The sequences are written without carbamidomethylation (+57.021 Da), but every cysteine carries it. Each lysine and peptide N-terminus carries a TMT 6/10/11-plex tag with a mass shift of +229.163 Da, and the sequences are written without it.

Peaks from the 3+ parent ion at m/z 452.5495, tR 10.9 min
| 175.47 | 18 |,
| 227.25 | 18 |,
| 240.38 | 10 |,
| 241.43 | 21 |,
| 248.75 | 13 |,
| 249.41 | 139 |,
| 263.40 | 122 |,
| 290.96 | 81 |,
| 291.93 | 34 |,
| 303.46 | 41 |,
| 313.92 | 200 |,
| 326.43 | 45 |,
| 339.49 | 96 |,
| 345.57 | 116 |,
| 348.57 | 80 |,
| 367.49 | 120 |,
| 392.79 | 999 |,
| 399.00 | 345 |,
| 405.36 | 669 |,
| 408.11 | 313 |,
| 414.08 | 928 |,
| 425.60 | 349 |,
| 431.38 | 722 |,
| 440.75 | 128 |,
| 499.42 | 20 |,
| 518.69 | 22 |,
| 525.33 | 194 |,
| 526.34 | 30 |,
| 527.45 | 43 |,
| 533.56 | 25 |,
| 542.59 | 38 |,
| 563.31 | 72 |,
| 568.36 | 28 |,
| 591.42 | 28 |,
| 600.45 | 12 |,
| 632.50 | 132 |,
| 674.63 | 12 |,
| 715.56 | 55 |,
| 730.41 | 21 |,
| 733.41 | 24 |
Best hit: GTHTS[Phospho]LM[Oxidation]QR
Estimated confidence: 98%
Modifications: phosphorylation on S5 and oxidation on M7
Molecular formula: C49[13C]4H92N16[15N]O20PS
Share of listed intensity explained: 15%
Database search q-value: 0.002
Neutral mass: 1354.627 Da
Residues the ladder does not order: G1-H3, L6-M7
Annotated peaks:
m/z 263.40: b3++
m/z 313.92: b4++
m/z 348.57: b5-H3PO4++
m/z 367.49: y6-H3PO4++
m/z 525.33: b3
m/z 526.34: b3 13C
m/z 527.45: b7++
m/z 542.59: b8-H3PO4++
m/z 563.31: y4
m/z 591.42: b8++
m/z 730.41: y5
m/z 733.41: y6-H3PO4

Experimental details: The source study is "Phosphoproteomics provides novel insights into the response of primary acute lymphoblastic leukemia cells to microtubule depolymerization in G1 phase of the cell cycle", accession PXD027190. Material from Homo sapiens was analysed. Conditions of this sample: strain: ALL-5 primary acute lymphoblastic leukemia cells; material: cells (G1 phase, elutriated); health: acute lymphoblastic leukemia; medium: Iscove's Modified Dulbecco's Medium with supplements; extract: phosphopeptide enriched (TiO2 and Fe-NTA). Digestion enzyme: trypsin. Mass spectrometer: Orbitrap Fusion Lumos. MS2 resolution: low (0.5 m/z tolerance).